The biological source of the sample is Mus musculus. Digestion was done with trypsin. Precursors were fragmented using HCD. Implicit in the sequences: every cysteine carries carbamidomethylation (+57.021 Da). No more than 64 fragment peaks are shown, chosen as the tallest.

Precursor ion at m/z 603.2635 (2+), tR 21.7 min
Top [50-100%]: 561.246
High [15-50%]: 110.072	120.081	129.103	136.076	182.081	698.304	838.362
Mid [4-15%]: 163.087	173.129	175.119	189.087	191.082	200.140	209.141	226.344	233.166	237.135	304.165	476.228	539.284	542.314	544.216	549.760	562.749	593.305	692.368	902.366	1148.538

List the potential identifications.
(carb)-FLGM(ox)HPCER [0.90]

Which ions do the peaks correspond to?
110.072 [imm H], 120.081 [imm F], 163.087 [a1], 175.119 [y1], 191.082 [b1], 304.165 [b2], 544.216 [y4-NH3], 561.246 [y4], 698.304 [y5], 838.362 [y7-CH4SO], 902.366 [b7]

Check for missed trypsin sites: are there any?
None present.

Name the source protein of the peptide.
Coatomer subunit gamma-1 (Copg1, Q9QZE5), residues 807 to 815.

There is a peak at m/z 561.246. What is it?
The annotation at m/z 561.246 is y4, which stands for the last 4 residues (PCER), charge 1+.